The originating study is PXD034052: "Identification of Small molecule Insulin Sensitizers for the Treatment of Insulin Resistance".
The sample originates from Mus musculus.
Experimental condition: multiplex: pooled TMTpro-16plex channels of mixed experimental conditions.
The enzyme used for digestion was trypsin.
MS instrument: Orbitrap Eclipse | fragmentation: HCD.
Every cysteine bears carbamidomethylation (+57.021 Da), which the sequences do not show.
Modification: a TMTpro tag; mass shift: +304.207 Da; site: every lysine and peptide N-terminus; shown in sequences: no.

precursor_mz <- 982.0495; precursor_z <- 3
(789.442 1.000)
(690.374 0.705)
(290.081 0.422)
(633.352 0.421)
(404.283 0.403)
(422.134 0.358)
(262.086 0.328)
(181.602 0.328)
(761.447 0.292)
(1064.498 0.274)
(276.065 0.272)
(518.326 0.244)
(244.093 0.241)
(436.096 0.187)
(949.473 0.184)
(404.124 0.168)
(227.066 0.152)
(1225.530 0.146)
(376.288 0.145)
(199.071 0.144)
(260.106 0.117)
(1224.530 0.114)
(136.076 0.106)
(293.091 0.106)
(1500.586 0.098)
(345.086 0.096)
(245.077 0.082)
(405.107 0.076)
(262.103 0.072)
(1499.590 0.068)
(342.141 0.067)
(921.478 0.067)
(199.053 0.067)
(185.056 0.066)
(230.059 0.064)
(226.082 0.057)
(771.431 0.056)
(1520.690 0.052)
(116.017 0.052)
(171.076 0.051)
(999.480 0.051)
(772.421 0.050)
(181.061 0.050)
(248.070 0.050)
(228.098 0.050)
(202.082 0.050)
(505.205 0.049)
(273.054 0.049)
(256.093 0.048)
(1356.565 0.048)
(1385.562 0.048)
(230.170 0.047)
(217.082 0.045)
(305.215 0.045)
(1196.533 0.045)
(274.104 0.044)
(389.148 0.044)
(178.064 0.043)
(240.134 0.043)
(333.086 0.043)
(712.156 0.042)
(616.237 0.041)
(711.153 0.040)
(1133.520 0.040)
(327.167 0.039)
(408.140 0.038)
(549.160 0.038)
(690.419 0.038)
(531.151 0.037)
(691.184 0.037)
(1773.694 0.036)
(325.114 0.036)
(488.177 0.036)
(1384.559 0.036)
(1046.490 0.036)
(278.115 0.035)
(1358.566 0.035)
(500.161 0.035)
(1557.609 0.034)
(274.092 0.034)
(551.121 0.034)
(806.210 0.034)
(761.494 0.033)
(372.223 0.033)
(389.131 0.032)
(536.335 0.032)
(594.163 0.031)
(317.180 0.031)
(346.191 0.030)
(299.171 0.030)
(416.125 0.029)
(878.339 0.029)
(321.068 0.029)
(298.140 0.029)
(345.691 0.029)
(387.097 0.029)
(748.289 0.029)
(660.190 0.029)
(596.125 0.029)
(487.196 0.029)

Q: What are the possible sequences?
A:
1) VNDGVCDCCDGTDEYNSGTVCEN	very strong, 99%

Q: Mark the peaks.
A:
136.08	Y immonium
199.07	int(TD-H2O)
202.08	int(NS)
217.08	int(TD)
244.09	y2-H2O
245.08	y2-NH3
248.07	int(CD-CO)
256.09	int(DGT-H2O)
260.11	int(VC)
262.09	int(CE-CO)
262.10	y2
274.10	int(DGT)
276.07	int(CD)
278.12	int(YN)
290.08	int(CE)
305.22	intact tag
321.07	int(CC)
333.09	int(CDG)
376.29	a1
389.13	int(DGTD)
389.15	int(VCE)
404.12	y3-H2O
404.28	b1
405.11	y3-NH3
408.14	int(DEY)
422.13	y3
436.10	int(CDC)
518.33	b2
551.12	int(DCCD)
596.13	int(CDCC)
633.35	b3
690.37	b4
748.29	y7-H2O
761.45	a5
771.43	b5-H2O
772.42	b5-NH3
789.44	b5
921.48	a6
949.47	b6
1046.49	b7-H2O
1064.50	b7
1196.53	a8
1224.53	b8
1225.53	b8 isotope
1356.57	a9
1384.56	b9
1385.56	b9 isotope
1499.59	b10
1500.59	b10 isotope

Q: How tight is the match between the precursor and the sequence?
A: Theoretical m/z = 982.0481, thus error = +1.5 ppm.

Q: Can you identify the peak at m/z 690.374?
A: m/z 690.374 is assigned as b4, that is, the first 4 residues (VNDG), charge 1+.

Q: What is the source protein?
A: Glucosidase 2 subunit beta (Prkcsh, O08795), residues 92 to 114.